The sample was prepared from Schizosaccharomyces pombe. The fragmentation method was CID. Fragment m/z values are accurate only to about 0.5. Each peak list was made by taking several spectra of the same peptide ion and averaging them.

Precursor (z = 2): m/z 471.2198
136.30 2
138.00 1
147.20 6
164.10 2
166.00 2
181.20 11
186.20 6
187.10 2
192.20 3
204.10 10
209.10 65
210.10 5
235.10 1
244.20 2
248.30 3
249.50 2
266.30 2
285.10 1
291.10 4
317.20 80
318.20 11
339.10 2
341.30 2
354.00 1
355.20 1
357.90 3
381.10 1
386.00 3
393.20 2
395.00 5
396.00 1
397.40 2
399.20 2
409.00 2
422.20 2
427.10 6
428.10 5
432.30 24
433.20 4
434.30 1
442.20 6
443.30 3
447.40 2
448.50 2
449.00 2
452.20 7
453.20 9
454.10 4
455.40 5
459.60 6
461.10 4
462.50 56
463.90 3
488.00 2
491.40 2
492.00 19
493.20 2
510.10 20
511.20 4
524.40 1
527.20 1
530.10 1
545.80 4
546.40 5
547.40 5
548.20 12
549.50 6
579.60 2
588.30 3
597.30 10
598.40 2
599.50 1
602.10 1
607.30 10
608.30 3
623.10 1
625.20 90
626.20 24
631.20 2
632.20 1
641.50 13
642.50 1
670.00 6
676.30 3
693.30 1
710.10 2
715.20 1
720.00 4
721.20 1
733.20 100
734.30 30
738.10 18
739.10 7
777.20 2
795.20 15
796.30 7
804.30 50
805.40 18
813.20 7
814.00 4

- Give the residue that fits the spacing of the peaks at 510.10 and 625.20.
  gap=115.10; residue=aspartate (D); residue mass=115.03

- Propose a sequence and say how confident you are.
  HAGEDDLGK (confidence 99%)

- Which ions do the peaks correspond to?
  y1: 147.20
a2: 181.20
y2: 204.10
b2: 209.10
y3: 317.20
y4: 432.30
y4 isotope: 433.20
prec-H2O 2+: 462.50
b5: 510.10
b5 isotope: 511.20
b6: 625.20
b6 isotope: 626.20
y6: 676.30
y7: 733.20
y7 isotope: 734.30
b8: 795.20
b8 isotope: 796.30
y8: 804.30
y8 isotope: 805.40

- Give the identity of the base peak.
  The ion at m/z 733.20 is y7, corresponding to the last 7 residues (GEDDLGK), charge 1+.